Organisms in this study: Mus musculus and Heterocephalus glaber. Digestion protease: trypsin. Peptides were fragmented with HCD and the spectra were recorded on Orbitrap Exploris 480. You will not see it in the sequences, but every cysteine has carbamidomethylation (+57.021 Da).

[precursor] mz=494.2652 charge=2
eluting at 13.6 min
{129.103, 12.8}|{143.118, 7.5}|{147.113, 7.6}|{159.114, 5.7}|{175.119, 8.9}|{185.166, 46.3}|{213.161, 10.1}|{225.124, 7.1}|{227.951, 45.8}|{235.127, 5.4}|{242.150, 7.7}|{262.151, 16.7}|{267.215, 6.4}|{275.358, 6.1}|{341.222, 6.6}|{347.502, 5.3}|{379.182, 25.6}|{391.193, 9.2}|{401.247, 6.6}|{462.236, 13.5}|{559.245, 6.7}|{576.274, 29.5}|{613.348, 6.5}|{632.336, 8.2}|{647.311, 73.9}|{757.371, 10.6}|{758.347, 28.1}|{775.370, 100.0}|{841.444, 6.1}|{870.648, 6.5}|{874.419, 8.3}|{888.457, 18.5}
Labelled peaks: y_1 = 175.119; a_2 = 185.166; b_2 = 213.161; internal LQ = 242.150; y_2 = 262.151; b_3 = 341.222; y_7-H2O^2 = 379.182; y_3 = 391.193; y_4 = 462.236; y_5-NH3 = 559.245; y_5 = 576.274; y_6 = 647.311; y_7-NH3 = 758.347; y_7 = 775.370; y_8 = 888.457
Possible identities:
  VLQANAESR (99%)
Modifications: none; Chemical formula: C40H70N14O15; Calculated monoisotopic mass: 986.5145 Da; Explained intensity: 71%; Cleavages seen: 8 of 8; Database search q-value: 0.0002; Observed mass: 986.516 Da